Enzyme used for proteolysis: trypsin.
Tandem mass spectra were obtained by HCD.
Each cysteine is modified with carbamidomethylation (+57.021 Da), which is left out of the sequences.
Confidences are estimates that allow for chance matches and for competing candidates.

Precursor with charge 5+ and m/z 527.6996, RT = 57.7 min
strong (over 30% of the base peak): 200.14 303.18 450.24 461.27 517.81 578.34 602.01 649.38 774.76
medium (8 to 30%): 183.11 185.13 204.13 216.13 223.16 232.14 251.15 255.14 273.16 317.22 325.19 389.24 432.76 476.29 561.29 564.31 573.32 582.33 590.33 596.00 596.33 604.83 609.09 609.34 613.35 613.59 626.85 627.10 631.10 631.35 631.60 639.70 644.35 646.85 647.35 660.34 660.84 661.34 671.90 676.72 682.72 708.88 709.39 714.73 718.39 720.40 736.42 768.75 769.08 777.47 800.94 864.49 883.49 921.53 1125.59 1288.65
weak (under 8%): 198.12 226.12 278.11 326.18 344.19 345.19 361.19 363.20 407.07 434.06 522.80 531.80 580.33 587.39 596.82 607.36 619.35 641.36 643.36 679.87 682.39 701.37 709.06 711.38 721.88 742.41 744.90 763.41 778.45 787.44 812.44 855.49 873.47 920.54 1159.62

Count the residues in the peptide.
Length: 23 residues.

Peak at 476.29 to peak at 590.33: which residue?
Gap of 114.04 observed, consistent with residue mass 114.04 for asparagine (N).

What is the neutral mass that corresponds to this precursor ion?
2633.462 Da = 5 × (m/z − 1.00728).

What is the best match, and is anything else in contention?
LAKYNQLLRIEEELGSKAKFAGR (very strong)

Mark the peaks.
{"b2": 185.13, "int SK-H2O": 198.12, "int AK": 200.14, "int SK": 216.13, "y2": 232.14, "int GSK-H2O": 255.14, "int GSK": 273.16, "int YN": 278.11, "y3": 303.18, "y6 2+": 325.19, "int GSKA": 344.19, "int AKY": 363.20, "y7 2+": 389.24, "y8 2+": 432.76, "y4": 450.24, "y9 2+": 461.27, "b4": 476.29, "y10 2+": 517.81, "y15 3+": 564.31, "y11-H2O 2+": 573.32, "y5": 578.34, "y11 2+": 582.33, "b5": 590.33, "y16 3+": 602.01, "y17 3+": 639.70, "y12 2+": 646.85, "y12 2+ iso1": 647.35, "y6": 649.38, "b11 2+": 671.90, "y18 3+": 682.39, "y18 3+ iso1": 682.72, "b6-NH3": 701.37, "y13 2+": 711.38, "b6": 718.39, "y19 3+": 720.40, "b12 2+": 736.42, "y20 3+": 774.76, "y7": 777.47, "b13 2+": 800.94, "y9": 921.53}

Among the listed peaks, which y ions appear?
y2, y3, y4, y5, y6, y7, y8, y9, y10, y11, y12, y13, y15, y16, y17, y18, y19 and y20.

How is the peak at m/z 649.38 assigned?
m/z: 649.38 | Ion: y6 | Description: the last 6 residues (AKFAGR), charge 1+

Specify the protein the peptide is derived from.
Alpha-enolase (ENO1, P06733), residues 404 to 426.